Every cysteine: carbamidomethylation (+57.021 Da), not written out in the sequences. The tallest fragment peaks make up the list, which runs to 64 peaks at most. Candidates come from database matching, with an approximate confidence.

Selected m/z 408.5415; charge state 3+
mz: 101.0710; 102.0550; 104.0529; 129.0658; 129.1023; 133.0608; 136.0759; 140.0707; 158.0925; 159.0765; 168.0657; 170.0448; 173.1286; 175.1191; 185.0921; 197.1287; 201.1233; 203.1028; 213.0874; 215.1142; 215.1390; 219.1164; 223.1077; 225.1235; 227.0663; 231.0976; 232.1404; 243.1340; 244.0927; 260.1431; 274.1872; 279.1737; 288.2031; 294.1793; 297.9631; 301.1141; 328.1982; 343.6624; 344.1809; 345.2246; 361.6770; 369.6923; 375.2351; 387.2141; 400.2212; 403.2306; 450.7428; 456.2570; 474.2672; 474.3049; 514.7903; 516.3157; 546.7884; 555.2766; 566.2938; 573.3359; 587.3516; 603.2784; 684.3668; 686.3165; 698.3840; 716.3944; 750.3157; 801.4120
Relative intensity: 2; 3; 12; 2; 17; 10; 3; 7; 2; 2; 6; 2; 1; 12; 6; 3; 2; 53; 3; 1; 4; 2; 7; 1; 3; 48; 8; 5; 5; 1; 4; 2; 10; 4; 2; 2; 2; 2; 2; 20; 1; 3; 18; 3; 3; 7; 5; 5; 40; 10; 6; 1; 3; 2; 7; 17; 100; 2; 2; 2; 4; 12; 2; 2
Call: MKVDEM[Oxidation]VTVR
Reliability: 0.90
Modified residues: oxidation on M6 | Elemental formula: C50H90N14O17S2 | Calculated monoisotopic mass: 1222.6050 Da | Precursor mass error: -1.9 ppm | Share of listed intensity explained: 15% | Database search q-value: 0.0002 | Order not shown by the fragments: V3-E5
Peaks accounted for: 175.1191 [y1]; 274.1872 [y2]; 375.2351 [y3]; 474.3049 [y4]; 546.7884 [y9(2+)]; 260.1431 [b2]; 603.2784 [b5]; 750.3157 [b6]; 158.0925 [y1-17]; 801.4120 [y7-64]; 514.7903 [y9-64(2+)]; 686.3165 [b6-64]; 102.0550 [Imm-E]; 104.0529 [Imm-M]

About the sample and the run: The peptides result from digestion with trypsin. Peptides were fragmented with HCD and the spectra were recorded on Orbitrap Exploris 480.